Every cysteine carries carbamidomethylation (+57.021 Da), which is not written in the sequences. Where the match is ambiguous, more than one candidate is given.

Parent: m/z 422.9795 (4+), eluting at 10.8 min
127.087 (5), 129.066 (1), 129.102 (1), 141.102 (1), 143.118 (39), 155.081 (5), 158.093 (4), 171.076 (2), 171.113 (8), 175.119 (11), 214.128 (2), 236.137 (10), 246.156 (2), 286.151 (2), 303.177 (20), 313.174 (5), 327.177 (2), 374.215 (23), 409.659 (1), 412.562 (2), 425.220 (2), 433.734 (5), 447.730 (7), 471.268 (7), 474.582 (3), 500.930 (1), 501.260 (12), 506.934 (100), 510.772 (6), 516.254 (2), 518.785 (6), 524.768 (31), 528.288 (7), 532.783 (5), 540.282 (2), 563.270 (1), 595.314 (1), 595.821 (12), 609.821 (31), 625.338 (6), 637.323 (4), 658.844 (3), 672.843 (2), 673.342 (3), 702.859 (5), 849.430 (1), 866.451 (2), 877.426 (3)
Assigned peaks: 506.934 y16³⁺; 143.118 a2; 609.821 b13²⁺; 374.215 y4; 303.177 y3; 175.119 y1; 236.137 y5²⁺; 171.113 b2; 471.268 y5; 528.288 y6; 625.338 y7; 127.087 internal PG-CO; 313.174 y7²⁺; 702.859 y15-NH3²⁺; 155.081 internal PG; 532.783 b11²⁺; 158.093 y1-NH3; 474.582 y15³⁺; 246.156 y2; 412.562 y13³⁺; 171.076 internal P[Oxidation]G; 327.177 internal GRP[Oxidation]; 214.128 internal RG; 286.151 y3-NH3; 866.451 y10; 129.066 internal GA
Best match: GLPGERGRP[Oxidation]GAPGPAGAR
Chance of being right: 70%
Neutral mass: 1687.889 Da

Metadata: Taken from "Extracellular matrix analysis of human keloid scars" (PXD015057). The analysed material came from Homo sapiens. Conditions of this sample: material: dermis (de-epithelialized skin); extract: 4 M guanidine hydrochloride (integral ECM fraction). Proteolysis was carried out with trypsin. Note that the instrument was Q Exactive.